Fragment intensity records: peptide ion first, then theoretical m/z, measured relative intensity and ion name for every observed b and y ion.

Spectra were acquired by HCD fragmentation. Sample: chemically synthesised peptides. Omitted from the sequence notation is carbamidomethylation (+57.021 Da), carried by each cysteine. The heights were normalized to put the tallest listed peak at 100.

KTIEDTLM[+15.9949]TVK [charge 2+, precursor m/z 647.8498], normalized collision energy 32
147.113,90 y1
230.150,40 b2
246.181,33 y2
343.234,17 b3
347.229,30 y3
494.264,27 y4
587.304,23 b5
607.348,30 y5
688.351,10 b6
708.396,27 y6
801.435,33 b7
823.423,43 y7
948.471,20 b8
952.466,100 y8
1065.550,83 y9
1148.587,27 b10
1166.597,83 y10

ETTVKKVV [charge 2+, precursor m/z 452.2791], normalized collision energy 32
118.086,36 y1
217.155,19 y2
231.098,100 b2
286.710,3 y5^2
332.145,23 b3
337.234,35 y6^2
344.205,3 b6^2
345.250,37 y3
387.758,4 y7^2
393.740,27 b7^2
431.214,6 b4
473.345,50 y4
559.309,4 b5
572.413,21 y5
673.461,61 y6
687.404,23 b6
786.472,20 b7

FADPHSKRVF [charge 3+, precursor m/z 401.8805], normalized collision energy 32
166.086,2 y1
219.113,9 b2
318.695,1 y5^2
334.140,6 b3
387.224,55 y6^2
421.256,3 y3
435.751,100 y7^2
493.264,5 y8^2
519.778,2 b9^2
528.783,13 y9^2
549.351,9 y4
636.383,60 y5
773.442,17 y6
870.494,5 y7

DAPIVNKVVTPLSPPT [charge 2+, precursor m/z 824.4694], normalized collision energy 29
217.118,16 y2
284.124,3 b3
314.171,100 y3
397.208,4 b4
401.203,9 y4
496.277,3 b5
610.320,2 b6
611.340,9 y6
712.388,3 y7
738.414,2 b7
837.483,5 b8
936.551,6 b9
1037.599,7 b10
1038.619,3 y10
1134.652,2 b11
1152.662,1 y11
1247.736,2 b12
1334.768,8 b13

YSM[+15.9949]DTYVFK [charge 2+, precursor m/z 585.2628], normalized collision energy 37
147.113,50 y1
251.103,18 b2
294.181,100 y2
393.250,36 y3
398.138,3 b3
460.215,1 y7^2
513.165,3 b4
556.313,16 y4
614.213,7 b5
657.361,20 y5
772.388,23 y6
919.423,6 y7
1006.455,10 y8

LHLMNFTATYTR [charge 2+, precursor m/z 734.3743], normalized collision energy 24
175.119,3 y1
251.150,100 b2
364.234,59 b3
439.230,4 y3
495.275,13 b4
540.278,6 y4
609.318,9 b5
611.315,9 y5
677.832,59 y11^2
712.362,24 y6
756.386,8 b6
857.434,3 b7
859.431,15 y7
928.471,3 b8
973.474,34 y8
1029.519,2 b9
1104.514,60 y9
1217.598,96 y10